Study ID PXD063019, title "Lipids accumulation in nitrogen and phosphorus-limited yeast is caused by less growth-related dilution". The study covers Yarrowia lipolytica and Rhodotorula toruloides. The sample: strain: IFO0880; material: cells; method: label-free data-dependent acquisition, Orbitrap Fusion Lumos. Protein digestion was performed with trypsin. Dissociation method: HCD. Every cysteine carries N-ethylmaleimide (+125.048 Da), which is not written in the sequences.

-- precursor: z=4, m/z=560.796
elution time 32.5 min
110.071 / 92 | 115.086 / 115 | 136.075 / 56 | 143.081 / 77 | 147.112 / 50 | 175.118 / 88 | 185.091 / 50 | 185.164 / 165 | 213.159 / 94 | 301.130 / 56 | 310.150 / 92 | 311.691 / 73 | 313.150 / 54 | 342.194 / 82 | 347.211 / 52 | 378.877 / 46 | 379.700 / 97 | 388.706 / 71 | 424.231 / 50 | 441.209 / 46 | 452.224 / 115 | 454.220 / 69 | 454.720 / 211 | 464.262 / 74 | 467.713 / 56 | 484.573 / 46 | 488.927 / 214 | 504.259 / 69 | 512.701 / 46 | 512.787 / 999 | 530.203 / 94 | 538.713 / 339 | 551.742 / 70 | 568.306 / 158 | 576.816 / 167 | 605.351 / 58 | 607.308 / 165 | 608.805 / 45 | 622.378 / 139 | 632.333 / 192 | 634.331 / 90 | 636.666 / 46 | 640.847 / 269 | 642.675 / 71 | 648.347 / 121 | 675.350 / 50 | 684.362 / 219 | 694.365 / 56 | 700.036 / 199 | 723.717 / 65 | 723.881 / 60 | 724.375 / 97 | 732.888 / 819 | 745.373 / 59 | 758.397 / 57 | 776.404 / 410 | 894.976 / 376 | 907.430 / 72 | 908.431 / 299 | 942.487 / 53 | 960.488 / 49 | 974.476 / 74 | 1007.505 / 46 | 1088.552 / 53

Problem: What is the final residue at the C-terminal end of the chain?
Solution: R = arginine.

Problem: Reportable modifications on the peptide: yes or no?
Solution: None to report.

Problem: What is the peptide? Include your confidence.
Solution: AATAHPVQPSQQPSFAPPPRR (confidence 99%)

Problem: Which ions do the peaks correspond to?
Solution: [(110.071, "H immonium"), (115.086, "a2"), (143.081, "b2"), (175.118, "y1"), (185.091, "int. PS"), (310.150, "int. TAH"), (311.691, "y5++"), (313.150, "int. QPS"), (342.194, "y9+++"), (347.211, "y6++"), (379.700, "b8-H2O++"), (388.706, "b8++"), (424.231, "a5"), (441.209, "int. QPSQ"), (452.224, "b5"), (464.262, "y8++"), (488.927, "y13+++"), (512.787, "y9++"), (568.306, "y10-NH3++"), (576.816, "y10++"), (605.351, "y5-NH3"), (608.805, "b12++"), (622.378, "y5"), (632.333, "y11-NH3++"), (640.847, "y11++"), (642.675, "y17+++"), (648.347, "b7"), (675.350, "y12-H2O++"), (684.362, "y12++"), (700.036, "y19+++"), (723.717, "y20+++"), (723.881, "y13-H2O++"), (724.375, "y13-NH3++"), (732.888, "y13++"), (758.397, "b8-H2O"), (776.404, "b8"), (894.976, "y16++"), (942.487, "b10-H2O"), (960.488, "b10"), (1088.552, "b11")]

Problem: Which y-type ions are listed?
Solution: y1, y5, y6, y8, y9, y10, y11, y12, y13, y16, y17, y19 and y20.